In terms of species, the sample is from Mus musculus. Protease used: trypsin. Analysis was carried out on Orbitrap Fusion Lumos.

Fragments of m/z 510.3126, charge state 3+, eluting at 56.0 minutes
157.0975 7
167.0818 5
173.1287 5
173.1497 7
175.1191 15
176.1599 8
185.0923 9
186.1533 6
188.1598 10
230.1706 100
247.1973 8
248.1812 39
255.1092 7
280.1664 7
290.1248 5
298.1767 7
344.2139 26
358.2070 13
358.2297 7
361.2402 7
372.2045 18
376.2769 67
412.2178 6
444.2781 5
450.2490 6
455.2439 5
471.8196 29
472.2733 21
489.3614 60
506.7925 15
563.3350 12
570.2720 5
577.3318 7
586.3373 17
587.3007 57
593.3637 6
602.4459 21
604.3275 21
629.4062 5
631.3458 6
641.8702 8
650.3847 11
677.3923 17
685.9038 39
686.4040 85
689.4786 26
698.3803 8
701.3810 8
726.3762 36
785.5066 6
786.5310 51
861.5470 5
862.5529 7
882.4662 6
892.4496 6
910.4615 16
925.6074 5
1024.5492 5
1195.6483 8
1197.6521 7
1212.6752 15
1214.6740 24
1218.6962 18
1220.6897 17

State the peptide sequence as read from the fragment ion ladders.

The precursor ion at m/z 510.3126 carries charge 3+, so its neutral mass is 1527.916 Da.

From a start of water plus a proton (19.018), the y ions read from the C-terminal end:
y1 376.2769: +357.2591 = K(+229.16)
y2 489.3614: +113.0845 = L/I
y3 602.4459: +113.0845 = L/I
y4 689.4786: +87.0327 = S
y5 786.5310: +97.0524 = P
Delta (MH+ - last y): 742.39 = a stretch that the mass alone does not identify

b fragments, read from the N-terminus, starting with one proton (1.007):
b1 344.2139: +343.2066 = N with the terminal +229.16
b2 472.2733: +128.0594 = Q
b3 587.3007: +115.0274 = D

Across the two ladders, b 587.3007 to the complement of y 786.5310: 156.10 = R

The spectrum matches (tmt)-NQDRPSLLK(tmt), whose calculated mass is 1527.914 Da. Caveat: nothing in these steps tells L from I.

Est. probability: 99%
Ions assigned: 157.10 int PS-CO, 167.08 int PS-H2O, 185.09 int PS, 230.17 cleaved tag, 280.17 int PSL-H2O, 298.18 int PSL, 344.21 b(1), 372.20 b(4)^2, 376.28 y(1), 412.22 b(5)-NH3^2, 444.28 a(2), 455.24 b(2)-NH3, 471.82 y(6)^2, 472.27 b(2), 489.36 y(2), 570.27 b(3)-NH3, 577.33 b(8)^2, 587.30 b(3), 593.36 y(8)^2, 602.45 y(3), 689.48 y(4), 726.38 b(4)-NH3, 786.53 y(5), 910.46 b(6)-NH3, 925.61 y(6)-NH3